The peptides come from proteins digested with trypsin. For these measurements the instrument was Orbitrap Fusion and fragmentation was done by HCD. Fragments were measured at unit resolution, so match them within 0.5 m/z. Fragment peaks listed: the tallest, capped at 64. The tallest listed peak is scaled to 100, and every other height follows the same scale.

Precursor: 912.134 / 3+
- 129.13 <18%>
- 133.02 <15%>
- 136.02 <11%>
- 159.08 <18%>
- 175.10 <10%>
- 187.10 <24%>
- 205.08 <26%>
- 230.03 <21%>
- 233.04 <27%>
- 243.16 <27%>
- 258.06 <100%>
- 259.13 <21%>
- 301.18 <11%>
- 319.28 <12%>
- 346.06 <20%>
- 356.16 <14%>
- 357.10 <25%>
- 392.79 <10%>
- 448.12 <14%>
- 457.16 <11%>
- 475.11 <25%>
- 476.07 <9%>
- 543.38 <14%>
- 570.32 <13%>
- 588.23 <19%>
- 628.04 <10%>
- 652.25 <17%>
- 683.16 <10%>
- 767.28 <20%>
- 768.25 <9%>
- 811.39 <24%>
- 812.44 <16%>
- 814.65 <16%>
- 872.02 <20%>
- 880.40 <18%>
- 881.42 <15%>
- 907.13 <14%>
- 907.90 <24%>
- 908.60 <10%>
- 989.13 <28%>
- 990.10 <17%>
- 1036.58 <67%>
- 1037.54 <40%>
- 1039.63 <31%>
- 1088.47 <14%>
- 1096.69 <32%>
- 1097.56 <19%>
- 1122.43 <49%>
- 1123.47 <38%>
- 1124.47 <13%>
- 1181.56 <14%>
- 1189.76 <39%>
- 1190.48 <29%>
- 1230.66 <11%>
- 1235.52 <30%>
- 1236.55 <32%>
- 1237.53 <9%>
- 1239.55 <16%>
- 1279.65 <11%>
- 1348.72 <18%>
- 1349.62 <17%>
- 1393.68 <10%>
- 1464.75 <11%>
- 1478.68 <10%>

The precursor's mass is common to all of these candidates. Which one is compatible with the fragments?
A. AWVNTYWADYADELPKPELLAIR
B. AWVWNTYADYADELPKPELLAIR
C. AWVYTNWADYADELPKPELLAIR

Best fit: B
Ion types: b and y; matched: 12 for A, 16 for B and 12 for C.

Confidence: confident, 99%
Matched peaks: y1 175.10, y7 811.39, y9 1036.58, y12 1393.68, y13 1464.75, y14^2 814.65, y15^2 872.02, y16^2 907.90, y17^2 989.13, y18^2 1039.63, y19^2 1096.69, y20^2 1189.76, y21^2 1239.55, b2 258.06, b3 357.10, a2 230.03, b4 or y14^3 543.38, immonium Y 136.02, immonium W 159.08, y7 isotope 812.44, y9 isotope 1037.54